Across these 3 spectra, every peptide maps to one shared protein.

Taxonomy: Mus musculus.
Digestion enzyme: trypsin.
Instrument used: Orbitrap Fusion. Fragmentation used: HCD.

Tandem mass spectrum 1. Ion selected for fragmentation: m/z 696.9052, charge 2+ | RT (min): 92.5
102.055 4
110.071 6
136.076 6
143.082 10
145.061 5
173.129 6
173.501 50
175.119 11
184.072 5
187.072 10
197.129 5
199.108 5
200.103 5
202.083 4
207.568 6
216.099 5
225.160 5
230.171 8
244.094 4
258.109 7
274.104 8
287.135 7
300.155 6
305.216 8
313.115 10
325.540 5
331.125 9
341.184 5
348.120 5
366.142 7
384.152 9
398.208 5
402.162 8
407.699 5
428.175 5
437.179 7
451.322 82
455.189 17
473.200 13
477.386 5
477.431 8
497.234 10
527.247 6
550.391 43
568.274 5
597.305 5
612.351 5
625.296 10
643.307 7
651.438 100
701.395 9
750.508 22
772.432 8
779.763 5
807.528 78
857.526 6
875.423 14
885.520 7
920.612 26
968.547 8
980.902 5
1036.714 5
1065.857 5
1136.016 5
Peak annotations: 451.322 -> y1+ +K(tmtpro), 550.391 -> y2+ +V, 651.438 -> y3+ +T, 750.508 -> y4+ +V, 807.528 -> y5+ +G, 920.612 -> y6+ +L, 143.082 -> b2+ +AA, 200.103 -> b3+ +G, 287.135 -> b4+ +S, 473.200 -> b6+ +GE, 643.307 -> b8+ +LG, 455.189 -> b6-H2O+, 568.274 -> b7-H2O+, 625.296 -> b8-H2O+, 145.061 -> internal-GS, 184.072 -> internal-GSG-H2O, 187.072 -> internal-GE, 202.083 -> internal-GSG, 216.099 -> internal-AGS, 274.104 -> internal-SGE, 300.155 -> internal-GEL, 331.125 -> internal-GSGE, 102.055 -> Imm-E, 305.216 -> intact tag
Top candidate: AAGSGELGVTVK(tmtpro) (prob. 99%)

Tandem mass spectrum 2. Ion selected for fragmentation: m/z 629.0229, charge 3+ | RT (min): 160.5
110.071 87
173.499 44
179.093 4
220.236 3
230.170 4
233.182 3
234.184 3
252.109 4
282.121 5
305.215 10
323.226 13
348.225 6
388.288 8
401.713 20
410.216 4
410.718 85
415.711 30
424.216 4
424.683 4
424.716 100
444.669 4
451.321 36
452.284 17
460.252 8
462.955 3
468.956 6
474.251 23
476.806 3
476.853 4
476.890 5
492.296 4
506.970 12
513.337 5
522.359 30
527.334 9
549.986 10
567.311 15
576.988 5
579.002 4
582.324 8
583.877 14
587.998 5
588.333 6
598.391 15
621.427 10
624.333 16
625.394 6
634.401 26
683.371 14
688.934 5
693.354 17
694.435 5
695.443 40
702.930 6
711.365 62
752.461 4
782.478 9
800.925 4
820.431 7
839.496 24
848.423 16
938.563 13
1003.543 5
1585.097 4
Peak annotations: 451.321 -> y1+ +K(tmtpro), 598.391 -> y2+ +F, 695.443 -> y3+ +P, 348.225 -> y3++, 782.478 -> y4+ +S, 839.496 -> y5+ +G, 938.563 -> y6+ +V, 452.284 -> b1+ +(tmtpro)-F, 567.311 -> b2+ +N(deam), 624.333 -> b3+ +G, 711.365 -> b4+ +S, 848.423 -> b5+ +H, 424.716 -> b5++, 474.251 -> b6++ +V, 693.354 -> b4-H2O+, 415.711 -> b5-H2O++, 683.371 -> a4+, 820.431 -> a5+, 282.121 -> internal-GSH, 110.071 -> Imm-H, 305.215 -> intact tag
Top candidate: (tmtpro)-FN(deam)GSHVVGSPFK(tmtpro) (prob. 99%)

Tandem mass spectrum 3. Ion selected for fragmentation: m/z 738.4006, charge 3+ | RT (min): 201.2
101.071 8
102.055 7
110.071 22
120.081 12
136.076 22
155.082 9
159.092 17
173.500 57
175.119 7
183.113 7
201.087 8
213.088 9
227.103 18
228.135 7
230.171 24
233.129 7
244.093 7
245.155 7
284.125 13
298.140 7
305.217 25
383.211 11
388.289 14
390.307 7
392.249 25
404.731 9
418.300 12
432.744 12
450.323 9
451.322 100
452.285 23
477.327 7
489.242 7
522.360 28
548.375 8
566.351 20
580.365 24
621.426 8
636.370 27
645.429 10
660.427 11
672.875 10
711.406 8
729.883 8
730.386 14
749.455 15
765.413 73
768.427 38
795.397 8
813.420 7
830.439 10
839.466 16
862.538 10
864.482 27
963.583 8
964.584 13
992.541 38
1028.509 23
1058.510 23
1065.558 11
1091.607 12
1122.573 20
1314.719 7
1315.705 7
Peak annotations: 451.322 -> y1+ +K(tmtpro), 580.365 -> y2+ +Q(deam), 711.406 -> y3+ +M, 768.427 -> y4+ +G, 839.466 -> y5+ +A, 1065.558 -> y7+ +PE, 1122.573 -> y8+ +G, 392.249 -> b1+ +(tmtpro)-S, 636.370 -> b3+ +PF, 765.413 -> b4+ +E, 864.482 -> b5+ +V, 992.541 -> b6+ +Q, 1091.607 -> b7+ +V, 284.125 -> internal-GPE, 298.140 -> internal-PEA, 101.071 -> Imm-Q, 102.055 -> Imm-E, 120.081 -> Imm-F, 305.217 -> intact tag
Top candidate: (tmtpro)-SPFEVQVGPEAGMQ(deam)K(tmtpro) (prob. 99%)

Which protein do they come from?
Filamin-B (Flnb, Q80X90).